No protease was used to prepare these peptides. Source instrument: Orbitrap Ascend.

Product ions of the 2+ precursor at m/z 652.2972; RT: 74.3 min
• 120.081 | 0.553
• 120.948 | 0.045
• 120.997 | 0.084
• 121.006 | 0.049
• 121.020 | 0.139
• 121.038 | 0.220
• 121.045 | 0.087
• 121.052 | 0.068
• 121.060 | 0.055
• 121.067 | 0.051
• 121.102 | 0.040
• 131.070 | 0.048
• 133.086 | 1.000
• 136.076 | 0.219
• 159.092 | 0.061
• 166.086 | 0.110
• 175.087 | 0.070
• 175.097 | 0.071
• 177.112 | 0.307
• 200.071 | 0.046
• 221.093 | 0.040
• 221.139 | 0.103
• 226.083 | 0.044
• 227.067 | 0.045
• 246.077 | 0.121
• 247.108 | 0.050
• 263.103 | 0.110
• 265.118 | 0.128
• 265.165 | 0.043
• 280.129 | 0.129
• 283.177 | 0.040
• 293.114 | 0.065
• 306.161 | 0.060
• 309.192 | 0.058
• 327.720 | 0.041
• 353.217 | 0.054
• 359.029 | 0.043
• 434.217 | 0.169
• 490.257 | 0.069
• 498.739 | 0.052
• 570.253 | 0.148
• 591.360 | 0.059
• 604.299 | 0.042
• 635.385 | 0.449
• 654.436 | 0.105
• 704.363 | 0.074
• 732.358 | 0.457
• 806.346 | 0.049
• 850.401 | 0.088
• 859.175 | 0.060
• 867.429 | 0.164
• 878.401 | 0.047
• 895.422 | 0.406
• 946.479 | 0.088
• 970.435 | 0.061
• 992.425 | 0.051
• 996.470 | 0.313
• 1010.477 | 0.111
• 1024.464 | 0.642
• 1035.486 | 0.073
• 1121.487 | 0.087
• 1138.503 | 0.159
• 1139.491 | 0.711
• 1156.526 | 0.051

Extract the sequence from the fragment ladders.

Precursor neutral mass is 1302.580 Da (m/z 652.2972, charge state 2+).

y series read C-terminus first; origin at water plus a proton (19.018):
y1 166.086: +147.068 = F
y2 280.129: +114.043 = N
y(n) 970.435: +690.306 = a stretch of undetermined residues
y(n) 1156.526: +186.091 = W
MH+ - last y ion: 147.06 = F

b ladder, starting at 1.007 for a proton, read from the N-terminus:
b(n) 490.257: +489.250 = a stretch of undetermined residues
b(n) 604.299: +114.042 = possibly N, or G + G
b(n) 732.358: +128.059 = Q
b(n) 895.422: +163.064 = Y
b(n) 1024.464: +129.042 = E
b(n) 1138.503: +114.039 = N
Subtracting water and the last b ion from MH+: 147.07 = F

Given the precursor mass, the b ion at 490.257 and the y ion at 970.435 break bonds that are 156.10 apart: R

Result: FWR<gap 114.042>QYENF, incomplete where a mass is shown.

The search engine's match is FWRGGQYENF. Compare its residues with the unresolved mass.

Gap 114.042 -> GG (114.043)
Its calculated mass is 1302.578 Da, and the precursor gives 1302.580.

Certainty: confident, 99%
Assigned peaks: 120.08 -> Imm-F | 136.08 -> Imm-Y | 159.09 -> Imm-W | 166.09 -> y1 | 263.10 -> y2-NH3 | 265.12 -> int. YE-CO | 280.13 -> y2 | 293.11 -> int. YE | 306.16 -> a2 | 490.26 -> b3 | 570.25 -> y9-NH3²⁺ | 604.30 -> b5 | 704.36 -> a6 | 732.36 -> b6 | 867.43 -> a7 | 878.40 -> b7-NH3 | 895.42 -> b7 | 970.44 -> y8 | 996.47 -> a8 | 1024.46 -> b8 | 1121.49 -> b9-NH3 | 1138.50 -> b9 | 1139.49 -> y9-NH3 | 1156.53 -> y9